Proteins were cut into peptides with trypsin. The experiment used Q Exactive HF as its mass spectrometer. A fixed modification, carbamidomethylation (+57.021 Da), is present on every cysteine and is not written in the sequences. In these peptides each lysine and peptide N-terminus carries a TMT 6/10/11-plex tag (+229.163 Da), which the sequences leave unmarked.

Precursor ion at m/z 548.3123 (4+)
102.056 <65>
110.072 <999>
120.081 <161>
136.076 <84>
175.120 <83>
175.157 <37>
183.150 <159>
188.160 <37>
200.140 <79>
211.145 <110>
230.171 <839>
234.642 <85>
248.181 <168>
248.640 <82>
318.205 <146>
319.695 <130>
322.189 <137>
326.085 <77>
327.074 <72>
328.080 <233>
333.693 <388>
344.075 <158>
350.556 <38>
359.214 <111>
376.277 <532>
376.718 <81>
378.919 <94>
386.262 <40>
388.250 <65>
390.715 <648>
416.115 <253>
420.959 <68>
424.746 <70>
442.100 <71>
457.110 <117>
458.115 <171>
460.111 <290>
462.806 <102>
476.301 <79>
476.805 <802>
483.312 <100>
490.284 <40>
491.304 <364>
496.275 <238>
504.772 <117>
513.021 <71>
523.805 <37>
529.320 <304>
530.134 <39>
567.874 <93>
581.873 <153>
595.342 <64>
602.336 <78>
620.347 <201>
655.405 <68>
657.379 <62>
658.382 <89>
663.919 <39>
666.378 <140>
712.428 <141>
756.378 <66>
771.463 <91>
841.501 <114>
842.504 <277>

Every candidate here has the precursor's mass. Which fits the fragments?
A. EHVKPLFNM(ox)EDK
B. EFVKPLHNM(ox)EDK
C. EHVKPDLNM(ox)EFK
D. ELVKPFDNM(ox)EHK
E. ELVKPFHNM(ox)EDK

A, peptide EHVKPLFNM(ox)EDK.

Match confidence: 99%
Peak labels:
ion	m/z
y1	376.28
y2	491.30
y3	620.35
b1	359.21
b2	496.28
b2^2+	248.64
b3	595.34
b4^2+	476.81
b4^3+	318.21
b5^3+	350.56
b6^2+	581.87
b6^3+	388.25
b7^2+	655.41
b8^2+	712.43
y3-18	602.34
immonium E	102.06
immonium H	110.07
immonium F	120.08
cleaved tag	230.17